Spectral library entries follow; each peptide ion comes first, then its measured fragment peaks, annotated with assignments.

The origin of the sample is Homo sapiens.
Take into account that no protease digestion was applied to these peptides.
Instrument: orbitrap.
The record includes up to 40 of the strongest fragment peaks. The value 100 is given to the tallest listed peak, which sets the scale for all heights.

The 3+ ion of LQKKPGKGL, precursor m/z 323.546
70.066 47 immonium P
72.082 14
74.061 8
84.081 34 immonium K-NH3
86.097 100 immonium L/I
90.055 21
98.060 10
116.071 13
122.081 20
129.102 60
136.076 45
159.112 19 y3^2
174.112 12
177.087 10
228.950 14
229.054 12
240.133 10
260.911 12
262.890 10
263.148 22
311.675 10
312.174 17
381.723 8
382.221 14
396.218 8
419.268 18 b8^2
419.763 21 y8-NH3^2
471.291 31 y5
477.292 11
599.384 9 y6
600.259 11
680.254 11
715.290 11
754.297 54
772.306 11
818.298 12
820.502 14 b8-NH3
855.541 15 y8
967.626 23
969.602 40
Certainty: 0.95

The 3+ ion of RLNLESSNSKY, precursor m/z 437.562
102.051 22
110.072 5
120.057 7
120.081 5
129.102 44
130.050 10
136.076 17 immonium Y
147.076 4 y2-NH3^2
165.055 6
171.099 56
175.072 6 internal-SS
182.081 9 y1
198.124 5 internal-SK-H2O
199.071 4
202.081 5 internal-SN
216.134 19 internal-SK
226.653 7
270.192 8 b2
289.098 6
289.134 10
307.032 11
310.176 14 y2
313.150 5
356.241 8 a3
367.208 6 b3-NH3
376.144 8 internal-SSNS
384.235 95 b3
397.207 9 y3
469.324 72 a4
497.319 100 b4
511.248 11 y4
598.278 11 y5
598.374 10
626.360 29 b5
667.300 5 y6-H2O
685.311 33 y6
695.379 6 b6-H2O
744.369 6
796.346 5 y7-H2O
1310.662 31 p
Certainty: 0.99

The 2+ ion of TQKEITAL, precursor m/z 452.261
70.065 7
74.061 30 a1
84.045 9 immonium E-H2O
84.081 15 immonium K-NH3
86.097 100 immonium L/I
89.060 3
120.081 14
129.102 9
132.102 71 y1
136.075 25
145.097 8 internal-TA-CO
157.134 6
173.092 15 internal-TA
195.076 8
203.139 36 y2
218.911 5
230.113 22 b2
237.156 23
240.134 5
286.674 6
358.207 3 b3
363.712 4
371.230 6 internal-KEI
415.716 4
454.266 6
469.238 4 b4-H2O
472.280 10
487.250 13 b4
525.298 6
543.314 14
600.332 9 b5
641.323 4
655.372 5
673.382 9 a6
674.410 15 y6
683.370 9 b6-H2O
701.375 7 b6
754.408 10 b7-H2O
772.418 7 b7
902.399 15
Certainty: 0.99

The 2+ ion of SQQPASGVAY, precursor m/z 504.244
70.063 14
72.081 47 immonium V
84.045 10 immonium Q-NH3
84.081 9
86.097 22
101.071 16 immonium Q
104.053 8
105.066 6
110.071 9
120.081 10
129.102 18
136.075 54 immonium Y
147.113 8
166.053 16
171.112 5 internal-VA
182.081 100 y1
198.075 7
207.111 7
216.098 20 b2
235.093 5
235.118 6
253.118 35 y2
256.129 6 internal-PAS
313.151 9 internal-PASG
329.101 45
344.155 11 b3
373.172 11
384.229 9
406.172 5
412.219 12 internal-PASGV
483.257 8 internal-PASGVA
487.250 6
494.784 5
547.267 5
609.300 7
638.283 7 b7-H2O
656.295 14 b7
746.340 5
755.369 8 b8
906.533 11
Certainty: 0.99

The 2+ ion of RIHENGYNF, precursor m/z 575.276
84.043 11 immonium E-H2O
84.081 37
86.097 31 immonium L/I
87.056 15 immonium N
101.071 7
102.055 9 immonium E
110.071 18 immonium H
112.087 4 immonium R-NH3
120.081 61 immonium F
129.102 36
134.026 4
136.076 65 immonium Y
166.087 14 y1
182.081 13
186.088 4
193.097 4 internal-GY-CO
218.237 8
221.091 8 internal-GY
246.074 11
263.102 19 y2-NH3
270.192 5 b2
280.128 12 y2
389.236 4 b3-H2O
407.251 16 b3
435.713 6 b7^2
470.226 4
492.737 14 b8^2
536.295 14 b4
650.344 28 b5
679.361 4 a6
707.356 85 b6
825.396 31
842.424 93 a7
870.425 29 b7
967.423 31 b8-NH3
984.460 6 b8
985.449 100
986.439 9
1021.535 5
1084.561 7
Certainty: 0.99

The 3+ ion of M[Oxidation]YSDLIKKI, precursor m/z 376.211
84.082 4 immonium K-NH3
86.097 100 immonium L/I
107.049 2
110.072 9
129.102 7
132.102 2 y1
136.076 4 immonium Y
169.073 2
215.127 2
225.098 9
257.197 2
260.196 3 y2
261.086 1
292.103 3
307.734 2 y5^2
322.115 5
340.125 22
388.291 4 y3
408.188 2
437.177 1
449.166 4 b4-CH4SO
478.205 2
488.191 3
496.216 3
501.372 3 y4
506.199 26
523.223 2
524.210 19
562.251 4 b5-CH4SO
565.216 1
591.288 6
601.273 3
609.299 11
619.282 12
637.292 11
729.497 3 y6
750.378 6
816.513 3 y7
949.532 4
1062.618 7
Certainty: 0.99